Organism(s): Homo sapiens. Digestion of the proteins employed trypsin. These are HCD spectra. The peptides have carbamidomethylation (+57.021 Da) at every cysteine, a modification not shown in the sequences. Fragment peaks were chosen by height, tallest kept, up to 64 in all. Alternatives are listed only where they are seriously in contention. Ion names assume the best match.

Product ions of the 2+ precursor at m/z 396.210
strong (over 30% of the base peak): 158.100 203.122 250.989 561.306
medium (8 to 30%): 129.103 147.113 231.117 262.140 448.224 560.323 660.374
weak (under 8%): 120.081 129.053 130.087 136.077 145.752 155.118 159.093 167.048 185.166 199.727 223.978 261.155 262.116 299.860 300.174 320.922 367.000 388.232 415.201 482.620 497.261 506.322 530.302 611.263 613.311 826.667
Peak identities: y1 +K = 147.113, y2 +N[Deamidated] = 262.140, y3 +W = 448.224, y4 +L = 561.306, y5 +V = 660.374, b2 +MV = 231.117, y1-H2O = 129.103, y1-NH3 = 130.087, a2 = 203.122, int LW = 300.174, int LWN[Deamidated] = 415.201, immonium W = 159.093
Plausible peptides:
- MVLWN[Deamidated]K (prob. 99%)
Modifications: deamidation on N5; Formula: C37H58N8O9S; Share of listed intensity explained: 67%; Bond coverage: 5 of 5; Protein: StAR-related lipid transfer protein 3 (STARD3, Q14849); Position in protein: 307-312; Protein's organism: Homo sapiens; Order not shown by the fragments: none